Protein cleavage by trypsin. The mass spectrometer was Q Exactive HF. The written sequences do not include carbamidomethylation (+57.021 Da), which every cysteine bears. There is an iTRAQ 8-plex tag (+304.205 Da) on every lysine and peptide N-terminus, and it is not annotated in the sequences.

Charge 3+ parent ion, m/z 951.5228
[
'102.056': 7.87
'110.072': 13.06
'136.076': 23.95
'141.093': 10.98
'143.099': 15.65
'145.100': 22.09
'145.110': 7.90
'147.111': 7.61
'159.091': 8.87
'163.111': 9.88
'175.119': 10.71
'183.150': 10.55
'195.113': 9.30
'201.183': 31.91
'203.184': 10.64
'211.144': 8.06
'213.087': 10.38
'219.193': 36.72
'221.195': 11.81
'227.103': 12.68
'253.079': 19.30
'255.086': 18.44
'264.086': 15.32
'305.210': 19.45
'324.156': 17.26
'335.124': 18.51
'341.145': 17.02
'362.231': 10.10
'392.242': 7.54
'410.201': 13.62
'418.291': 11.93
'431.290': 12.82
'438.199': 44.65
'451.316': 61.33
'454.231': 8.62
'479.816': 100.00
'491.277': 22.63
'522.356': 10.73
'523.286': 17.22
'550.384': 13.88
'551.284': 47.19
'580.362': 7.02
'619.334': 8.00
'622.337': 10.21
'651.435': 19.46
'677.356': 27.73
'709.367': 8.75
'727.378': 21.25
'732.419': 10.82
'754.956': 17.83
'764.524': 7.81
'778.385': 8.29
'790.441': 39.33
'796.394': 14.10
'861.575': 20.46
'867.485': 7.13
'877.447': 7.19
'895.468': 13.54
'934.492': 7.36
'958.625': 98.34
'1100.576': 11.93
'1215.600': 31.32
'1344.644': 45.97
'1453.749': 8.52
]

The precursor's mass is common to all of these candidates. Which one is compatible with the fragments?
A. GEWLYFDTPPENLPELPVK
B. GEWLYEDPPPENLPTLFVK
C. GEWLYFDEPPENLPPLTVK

The peptide is GEWLYFDEPPENLPPLTVK (C). How many b and y ions match? 8 for A, 6 for B and 16 for C.

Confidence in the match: firm
Matched peaks: y1 (451.316), y2 (550.384), y3 (651.435), y4 (764.524), y5 (861.575), y5^2+ (431.290), y6 (958.625), y6^2+ (479.816), y11^2+ (754.956), b1 (362.231), b2 (491.277), b3 (677.356), b4 (790.441), b6 (1100.576), b7 (1215.600), b8 (1344.644), int LP-CO (183.150), int PP (195.113), int LP (211.144), int EP (227.103), int EPP (324.156), int PEN (341.145), int PPEN (438.199), int PENL (454.231), int PPENL (551.284), imm E (102.056), imm Y (136.076), imm W (159.091)